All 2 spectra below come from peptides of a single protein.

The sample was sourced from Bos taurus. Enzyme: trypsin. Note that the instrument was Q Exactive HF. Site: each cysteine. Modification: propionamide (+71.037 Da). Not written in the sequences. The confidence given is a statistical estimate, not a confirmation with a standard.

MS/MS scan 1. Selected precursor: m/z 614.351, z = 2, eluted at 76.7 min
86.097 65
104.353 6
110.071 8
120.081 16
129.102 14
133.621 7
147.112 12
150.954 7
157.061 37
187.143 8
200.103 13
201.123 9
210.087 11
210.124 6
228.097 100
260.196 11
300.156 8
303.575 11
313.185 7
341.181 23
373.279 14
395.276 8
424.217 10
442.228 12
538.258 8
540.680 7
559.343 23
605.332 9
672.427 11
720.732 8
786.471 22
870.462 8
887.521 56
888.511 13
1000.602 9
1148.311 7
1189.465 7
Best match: (fo)-QALTNIGEILK (fairly high)
Peaks accounted for:
86.097 65 <imm L/I>
104.353 6 <unknown>
110.071 8 <unknown>
120.081 16 <unknown>
129.102 14 <y1-H2O>
133.621 7 <unknown>
147.112 12 <y1>
150.954 7 <unknown>
157.061 37 <b1>
187.143 8 <unknown>
200.103 13 <a2>
201.123 9 <unknown>
210.087 11 <b2-H2O>
210.124 6 <unknown>
228.097 100 <b2>
260.196 11 <y2>
300.156 8 <internal IGE>
303.575 11 <unknown>
313.185 7 <a3>
341.181 23 <b3>
373.279 14 <y3>
395.276 8 <unknown>
424.217 10 <b4-H2O>
442.228 12 <b4>
538.258 8 <b5-H2O>
540.680 7 <unknown>
559.343 23 <y5>
605.332 9 <unknown>
672.427 11 <y6>
720.732 8 <unknown>
786.471 22 <y7>
870.462 8 <unknown>
887.521 56 <y8>
888.511 13 <unknown>
1000.602 9 <y9>
1148.311 7 <unknown>
1189.465 7 <unknown>

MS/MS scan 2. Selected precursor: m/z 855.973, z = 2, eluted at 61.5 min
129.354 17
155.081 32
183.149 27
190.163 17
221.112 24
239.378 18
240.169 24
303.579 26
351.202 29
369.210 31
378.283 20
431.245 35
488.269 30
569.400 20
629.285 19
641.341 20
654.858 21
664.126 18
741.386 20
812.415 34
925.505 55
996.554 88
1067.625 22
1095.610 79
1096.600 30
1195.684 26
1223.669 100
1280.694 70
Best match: GGRVEIEAIAVQGPLTT (high)
Peaks accounted for:
129.354 17 <unknown>
155.081 32 <internal GP>
183.149 27 <unknown>
190.163 17 <unknown>
221.112 24 <y2>
239.378 18 <unknown>
240.169 24 <unknown>
303.579 26 <unknown>
351.202 29 <unknown>
369.210 31 <internal GPLT>
378.283 20 <unknown>
431.245 35 <y4>
488.269 30 <y5>
569.400 20 <unknown>
629.285 19 <unknown>
641.341 20 <unknown>
654.858 21 <unknown>
664.126 18 <unknown>
741.386 20 <b7>
812.415 34 <b8>
925.505 55 <b9>
996.554 88 <unknown>
1067.625 22 <unknown>
1095.610 79 <b11>
1096.600 30 <unknown>
1195.684 26 <unknown>
1223.669 100 <b12>
1280.694 70 <b13>

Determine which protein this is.
2-iminobutanoate/2-iminopropanoate deaminase (RIDA, Q3T114).

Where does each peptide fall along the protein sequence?
QALTNIGEILK (57-67), GGRVEIEAIAVQGPLTT (118-134).

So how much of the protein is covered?
In residues: 28 of 137, or 20%.